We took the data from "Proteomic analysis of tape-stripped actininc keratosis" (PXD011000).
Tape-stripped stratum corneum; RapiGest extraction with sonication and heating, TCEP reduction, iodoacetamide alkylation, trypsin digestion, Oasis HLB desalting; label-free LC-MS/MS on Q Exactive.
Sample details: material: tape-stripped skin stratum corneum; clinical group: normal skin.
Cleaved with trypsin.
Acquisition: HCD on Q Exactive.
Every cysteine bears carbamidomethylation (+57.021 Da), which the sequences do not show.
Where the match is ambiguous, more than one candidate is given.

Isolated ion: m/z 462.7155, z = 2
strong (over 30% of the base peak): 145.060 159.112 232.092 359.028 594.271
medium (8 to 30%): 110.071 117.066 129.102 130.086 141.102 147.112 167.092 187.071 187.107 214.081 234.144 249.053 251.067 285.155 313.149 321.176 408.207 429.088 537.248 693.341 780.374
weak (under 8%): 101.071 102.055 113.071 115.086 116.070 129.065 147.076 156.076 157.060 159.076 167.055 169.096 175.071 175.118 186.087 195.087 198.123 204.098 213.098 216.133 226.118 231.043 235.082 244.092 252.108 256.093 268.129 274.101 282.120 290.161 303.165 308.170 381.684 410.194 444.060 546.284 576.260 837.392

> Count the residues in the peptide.
A total of 10 residues.

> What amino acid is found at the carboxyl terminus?
Lysine, i.e. K.

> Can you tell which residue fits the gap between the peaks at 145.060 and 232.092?
They sit 87.032 apart, and that matches serine (S) (residue mass 87.032).

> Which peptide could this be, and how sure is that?
SGSVGESSSK (confidence 0.99)

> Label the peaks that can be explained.
  594.27 y6+
  145.06 b2+
  232.09 b3+
  159.11 int(SV-CO)
  214.08 b3-H2O+
  693.34 y7+
  117.07 a2+
  129.10 y1-H2O+
  408.21 y4+
  780.37 y8+
  234.14 y2+
  147.11 y1+
  187.07 int(GE)
  313.15 b4-H2O+
  321.18 y3+
  130.09 y1-NH3+
  187.11 int(SV)
  537.25 y5+
  216.13 y2-H2O+
  837.39 y9+
  204.10 a3+
  303.17 y3-H2O+
  147.08 int(SS-CO)
  576.26 y6-H2O+
  157.06 int(SS-H2O)
  175.07 int(SS)
  102.06 immonium E
  169.10 int(SV-H2O)
  159.08 int(GE-CO)
  381.68 y8-H2O++
  410.19 y9-H2O++
  256.09 int(GES-H2O)
  274.10 int(GES)

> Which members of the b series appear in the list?
b2 and b3.